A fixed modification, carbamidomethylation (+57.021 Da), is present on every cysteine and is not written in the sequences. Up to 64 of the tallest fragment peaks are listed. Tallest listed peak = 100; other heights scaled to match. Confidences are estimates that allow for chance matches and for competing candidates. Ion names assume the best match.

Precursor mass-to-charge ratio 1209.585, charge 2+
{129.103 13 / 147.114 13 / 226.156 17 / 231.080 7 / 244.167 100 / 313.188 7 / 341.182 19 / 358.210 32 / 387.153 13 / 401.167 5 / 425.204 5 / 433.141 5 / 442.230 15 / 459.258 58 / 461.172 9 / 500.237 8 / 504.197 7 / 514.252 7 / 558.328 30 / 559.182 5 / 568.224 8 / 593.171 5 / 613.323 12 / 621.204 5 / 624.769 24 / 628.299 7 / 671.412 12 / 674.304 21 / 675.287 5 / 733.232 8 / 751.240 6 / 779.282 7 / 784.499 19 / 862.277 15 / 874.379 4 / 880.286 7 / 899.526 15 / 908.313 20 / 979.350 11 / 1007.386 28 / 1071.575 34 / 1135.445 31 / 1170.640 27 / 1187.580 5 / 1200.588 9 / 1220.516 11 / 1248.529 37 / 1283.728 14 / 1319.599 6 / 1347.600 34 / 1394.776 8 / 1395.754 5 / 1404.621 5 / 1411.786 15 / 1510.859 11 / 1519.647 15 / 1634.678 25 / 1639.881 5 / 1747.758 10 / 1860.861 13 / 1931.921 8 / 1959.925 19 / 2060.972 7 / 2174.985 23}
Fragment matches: {"147.11": "y1", "244.17": "y2", "358.21": "y3", "459.26": "y4", "558.33": "y5", "671.41": "y6", "784.50": "y7", "899.53": "y8", "1071.58": "y10", "1170.64": "y11", "1283.73": "y12", "1411.79": "y13", "1510.86": "y14", "231.08": "b2", "461.17": "b4", "621.20": "b5", "908.31": "b8", "1007.39": "b9", "1135.45": "b10", "1248.53": "b11", "1347.60": "b12", "1404.62": "b13", "1519.65": "b14", "1634.68": "b15", "1747.76": "b16", "1860.86": "b17", "1959.93": "b18", "2060.97": "b19", "129.10": "y1-18", "226.16": "y2-18", "341.18": "y3-17", "442.23": "y4-17", "1319.60": "a12", "1931.92": "a18", "1200.59": "prec-18^2", "387.15": "int. VGDD", "401.17": "int. GDDL"}
Best candidate: M[Oxidation]T[Dehydrated]TECGTEVQIVGDDLLVTNPK
Certainty: tentative
Not ruled out: M[Oxidation]TTE[Dehydrated]CGTEVQIVGDDLLVTNPK (doubtful); M[Oxidation]TT[Dehydrated]ECGTEVQIVGDDLLVTNPK (doubtful); M[Oxidation]TTECGT[Dehydrated]EVQIVGDDLLVTNPK (doubtful)
The fragments leave the site open.
Observed mass: 2417.155 Da

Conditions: The sample comes from Arabidopsis thaliana. Conditions of this sample: strain: Col-0; genotype: wild type; material: seedlings (cotyledons); treatment: lincomycin; time: 6 days after sowing; extract: soluble protein fraction. Proteins were cut into peptides with trypsin. Note that the instrument was Q Exactive.